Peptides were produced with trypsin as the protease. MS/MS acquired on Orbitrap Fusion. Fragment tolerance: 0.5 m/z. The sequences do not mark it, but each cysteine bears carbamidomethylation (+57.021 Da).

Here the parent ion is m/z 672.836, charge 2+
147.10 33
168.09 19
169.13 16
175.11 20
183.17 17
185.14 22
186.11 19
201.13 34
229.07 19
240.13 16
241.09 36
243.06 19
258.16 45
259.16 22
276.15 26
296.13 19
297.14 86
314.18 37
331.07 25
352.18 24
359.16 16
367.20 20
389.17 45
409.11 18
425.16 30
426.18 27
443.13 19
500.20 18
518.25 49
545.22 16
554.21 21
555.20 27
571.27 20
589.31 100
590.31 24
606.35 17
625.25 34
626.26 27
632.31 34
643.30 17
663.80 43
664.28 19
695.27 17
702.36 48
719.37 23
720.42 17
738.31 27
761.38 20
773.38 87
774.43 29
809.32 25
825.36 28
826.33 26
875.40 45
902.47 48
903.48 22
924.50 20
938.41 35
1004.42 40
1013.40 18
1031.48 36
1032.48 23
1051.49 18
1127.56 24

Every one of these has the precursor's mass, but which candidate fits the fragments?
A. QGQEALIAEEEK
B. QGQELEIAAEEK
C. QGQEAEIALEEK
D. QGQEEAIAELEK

D: QGQEEAIAELEK. The counts of b and y ions that match are 7 for A, 8 for B, 12 for C and 14 for D.

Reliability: 0.99
Annotation: 147.10 (y1) | 168.09 (b2-H2O) | 258.16 (y2-H2O) | 276.15 (y2) | 296.13 (b3-H2O) | 297.14 (b3-NH3) | 314.18 (b3) | 389.17 (y3) | 425.16 (b4-H2O) | 443.13 (b4) | 500.20 (y4-H2O) | 518.25 (y4) | 554.21 (b5-H2O) | 555.20 (b5-NH3) | 571.27 (y5-H2O or y10-H2O++) | 589.31 (y5) | 590.31 (y5 isotope) | 625.25 (b6-H2O) | 643.30 (b6) | 663.80 (precursor-H2O++) | 702.36 (y6) | 738.31 (b7-H2O) | 773.38 (y7) | 774.43 (y7 isotope) | 809.32 (b8-H2O) | 902.47 (y8) | 903.48 (y8 isotope) | 938.41 (b9-H2O) | 1031.48 (y9) | 1032.48 (y9 isotope) | 1051.49 (b10-H2O)